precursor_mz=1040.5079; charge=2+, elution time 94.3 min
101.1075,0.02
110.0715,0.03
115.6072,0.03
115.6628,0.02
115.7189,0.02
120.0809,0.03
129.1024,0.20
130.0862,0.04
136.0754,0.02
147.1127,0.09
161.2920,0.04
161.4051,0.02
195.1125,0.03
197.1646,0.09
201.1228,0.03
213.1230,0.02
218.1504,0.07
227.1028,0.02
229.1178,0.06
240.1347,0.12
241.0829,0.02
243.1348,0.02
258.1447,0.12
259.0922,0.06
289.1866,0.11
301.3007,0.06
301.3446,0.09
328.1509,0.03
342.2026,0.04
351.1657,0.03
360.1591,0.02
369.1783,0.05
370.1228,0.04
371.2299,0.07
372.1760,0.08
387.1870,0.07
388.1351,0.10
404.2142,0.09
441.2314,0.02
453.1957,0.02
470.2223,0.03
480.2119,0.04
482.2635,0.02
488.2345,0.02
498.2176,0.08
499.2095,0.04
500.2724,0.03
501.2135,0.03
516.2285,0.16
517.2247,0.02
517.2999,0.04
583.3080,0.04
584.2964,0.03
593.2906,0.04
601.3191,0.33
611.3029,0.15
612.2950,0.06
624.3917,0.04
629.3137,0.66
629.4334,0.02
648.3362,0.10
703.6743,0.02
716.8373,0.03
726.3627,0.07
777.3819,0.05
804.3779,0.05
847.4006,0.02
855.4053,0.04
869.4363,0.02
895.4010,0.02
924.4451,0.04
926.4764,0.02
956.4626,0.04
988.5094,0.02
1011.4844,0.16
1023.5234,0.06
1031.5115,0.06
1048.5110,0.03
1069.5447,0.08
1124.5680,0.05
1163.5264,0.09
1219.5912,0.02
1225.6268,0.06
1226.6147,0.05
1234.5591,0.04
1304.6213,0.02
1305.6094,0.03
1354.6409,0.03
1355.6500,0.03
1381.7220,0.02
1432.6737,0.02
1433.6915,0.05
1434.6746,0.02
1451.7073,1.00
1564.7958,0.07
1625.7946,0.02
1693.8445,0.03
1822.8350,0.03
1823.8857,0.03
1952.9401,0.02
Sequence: KEEEIPETISFEMLDAAK (confident, 99%)
Formula: C91H146N20O33S
Calculated mass: 2079.0082 Da
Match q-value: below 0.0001
Neutral mass: 2079.001 Da
Order not fixed by the main ion series: K1-E2
Fragment matches:
a1+	101.1075
imm F	120.0809
y1-H2O+	129.1024
y1-NH3+	130.0862
y1+	147.1127
y2-NH3+	201.1228
y2+	218.1504
internal PE	227.1028
b2-H2O+	240.1347
internal EE-H2O	241.0829
internal EI	243.1348
b2+	258.1447
internal EE	259.0922
y3+	289.1866
internal PET	328.1509
internal MLD	360.1591
b3-H2O+	369.1783
internal EEE-H2O	370.1228
internal EEI	372.1760
b3+	387.1870
internal EEE	388.1351
y4+	404.2142
internal IPET	441.2314
a4+	488.2345
b4-H2O+	498.2176
b4-NH3+	499.2095
y5-NH3+	500.2724
b4+	516.2285
y5+	517.2999
a5+	601.3191
b5-H2O+	611.3029
b5-NH3+	612.2950
b5+	629.3137
y6+	648.3362
b12++	716.8373
b6+	726.3627
y7+	777.3819
b7+	855.4053
y8+	924.4451
b8+	956.4626
y9+	1011.4844
precursor-H2O++	1031.5115
b9+	1069.5447
y10+	1124.5680
y11+	1225.6268
y12+	1354.6409
y12+ isotope	1355.6500
b12+	1432.6737
y13-H2O+	1433.6915
y13-NH3+	1434.6746
y13+	1451.7073
y14+	1564.7958
y15+	1693.8445
Likely co-fragmented peptide: EVLLDEDDDLWIALRHK (2+), giving b2+ 229.1178, b3+ 342.2026, y5+ 624.3917, y11+ 1381.7220, y13+ 1625.7946

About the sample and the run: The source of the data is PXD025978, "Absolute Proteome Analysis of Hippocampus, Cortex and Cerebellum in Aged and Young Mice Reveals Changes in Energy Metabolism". Species sampled: Mus musculus. The sample: strain: C57BL/10J; extract: SDS lysate, MED FASP LysC and trypsin digest. Protease: trypsin. The mass spectrometer used was Q Exactive HF, with HCD as the fragmentation method.